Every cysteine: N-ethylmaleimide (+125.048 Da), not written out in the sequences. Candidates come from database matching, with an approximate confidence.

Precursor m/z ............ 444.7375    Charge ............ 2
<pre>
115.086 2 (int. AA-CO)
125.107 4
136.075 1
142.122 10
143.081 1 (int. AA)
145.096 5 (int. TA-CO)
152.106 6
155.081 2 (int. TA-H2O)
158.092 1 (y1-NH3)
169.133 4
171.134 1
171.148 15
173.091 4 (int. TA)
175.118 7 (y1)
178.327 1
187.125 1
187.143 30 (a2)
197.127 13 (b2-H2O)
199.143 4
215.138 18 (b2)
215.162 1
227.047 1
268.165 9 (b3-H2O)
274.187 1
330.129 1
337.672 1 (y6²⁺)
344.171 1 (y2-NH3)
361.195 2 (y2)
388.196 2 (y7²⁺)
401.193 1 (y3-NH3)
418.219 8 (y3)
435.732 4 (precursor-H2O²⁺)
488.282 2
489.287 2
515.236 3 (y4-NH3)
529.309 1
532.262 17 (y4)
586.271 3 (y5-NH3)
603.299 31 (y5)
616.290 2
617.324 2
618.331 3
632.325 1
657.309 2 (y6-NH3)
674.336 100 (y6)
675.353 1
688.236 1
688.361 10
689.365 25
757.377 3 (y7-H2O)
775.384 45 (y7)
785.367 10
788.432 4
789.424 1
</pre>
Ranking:
1. LTAANGWR (almost certain, 99%)
PTMs: none
Chemical formula: C39H61N13O11
Theoretical neutral mass: 887.4613 Da
Bond coverage: 7 of 7
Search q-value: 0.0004

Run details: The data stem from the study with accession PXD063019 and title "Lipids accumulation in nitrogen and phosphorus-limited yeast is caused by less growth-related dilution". The study covers Yarrowia lipolytica and Rhodotorula toruloides. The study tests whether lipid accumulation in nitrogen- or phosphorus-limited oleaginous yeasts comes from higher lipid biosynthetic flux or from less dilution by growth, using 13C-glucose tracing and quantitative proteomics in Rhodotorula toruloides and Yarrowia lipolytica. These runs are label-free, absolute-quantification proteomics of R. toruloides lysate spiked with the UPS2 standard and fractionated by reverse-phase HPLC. Conditions of this sample: strain: IFO0880; material: cells; method: label-free data-dependent acquisition, Orbitrap Fusion Lumos. For digestion, trypsin was used. Fragmentation mode: HCD.